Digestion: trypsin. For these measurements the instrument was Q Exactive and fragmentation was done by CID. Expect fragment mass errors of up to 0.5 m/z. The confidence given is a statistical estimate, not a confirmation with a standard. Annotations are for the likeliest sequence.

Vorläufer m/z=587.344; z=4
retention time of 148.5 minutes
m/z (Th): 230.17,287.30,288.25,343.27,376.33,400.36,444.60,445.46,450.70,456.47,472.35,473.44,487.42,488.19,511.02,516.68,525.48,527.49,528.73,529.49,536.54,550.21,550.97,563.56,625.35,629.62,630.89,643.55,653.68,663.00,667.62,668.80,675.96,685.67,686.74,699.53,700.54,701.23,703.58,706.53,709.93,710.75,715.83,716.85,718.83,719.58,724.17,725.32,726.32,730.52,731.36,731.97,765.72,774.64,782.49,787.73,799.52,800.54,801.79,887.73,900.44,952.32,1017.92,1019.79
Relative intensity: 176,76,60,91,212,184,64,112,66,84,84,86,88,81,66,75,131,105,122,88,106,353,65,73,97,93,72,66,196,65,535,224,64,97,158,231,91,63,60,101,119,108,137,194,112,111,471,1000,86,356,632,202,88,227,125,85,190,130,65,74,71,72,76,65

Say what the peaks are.
y4²⁺ = 287.30; b1 = 343.27; y6²⁺ = 400.36; y7²⁺ = 450.70; b2 = 456.47; b3 = 527.49; y11³⁺ = 550.21; b8²⁺ = 667.62; b5 = 699.53; b5+i = 700.54; b9²⁺ = 724.17; b10²⁺ = 774.64; y6-NH3 = 782.49; y6 = 799.52; b12²⁺ = 887.73; y7 = 900.44; b13²⁺ = 952.32

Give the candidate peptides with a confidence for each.
(tmt)-ILAGDK(tmt)NYITPEELRR (0.99)

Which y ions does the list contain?
y4, y6, y7 and y11.

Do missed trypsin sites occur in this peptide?
Missed sites: 2, after K6 and R15.